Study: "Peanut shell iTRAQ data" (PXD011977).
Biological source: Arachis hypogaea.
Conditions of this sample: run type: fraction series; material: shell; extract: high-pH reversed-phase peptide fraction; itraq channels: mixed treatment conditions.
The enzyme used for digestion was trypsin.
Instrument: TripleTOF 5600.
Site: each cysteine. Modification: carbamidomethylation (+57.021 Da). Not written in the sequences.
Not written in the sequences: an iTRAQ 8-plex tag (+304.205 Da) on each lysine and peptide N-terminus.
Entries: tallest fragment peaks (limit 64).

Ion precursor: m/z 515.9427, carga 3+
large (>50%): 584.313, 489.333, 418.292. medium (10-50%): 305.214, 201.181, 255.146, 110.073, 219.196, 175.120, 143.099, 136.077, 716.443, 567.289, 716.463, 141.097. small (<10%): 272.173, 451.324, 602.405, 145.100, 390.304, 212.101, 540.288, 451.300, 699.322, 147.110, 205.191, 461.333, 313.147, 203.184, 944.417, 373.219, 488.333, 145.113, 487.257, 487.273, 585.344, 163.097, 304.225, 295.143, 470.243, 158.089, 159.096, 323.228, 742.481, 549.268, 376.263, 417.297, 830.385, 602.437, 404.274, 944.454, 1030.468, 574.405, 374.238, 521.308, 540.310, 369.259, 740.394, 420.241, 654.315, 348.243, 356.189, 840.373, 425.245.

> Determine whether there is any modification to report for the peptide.
No, there is none to report.

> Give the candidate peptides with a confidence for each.
IAINMDPNTPR (prob. 99%)

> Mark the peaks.
  175.120 y1
  212.101 int PN
  255.146 y2-NH3
  272.173 y2
  305.214 tag ion
  356.189 y3-NH3
  373.219 y3
  390.304 a1
  418.292 b1
  461.333 a2
  470.243 y4-NH3
  487.257 y4
  489.333 b2
  567.289 y5-NH3
  584.313 y5
  716.463 b4
  830.385 y7
  944.417 y8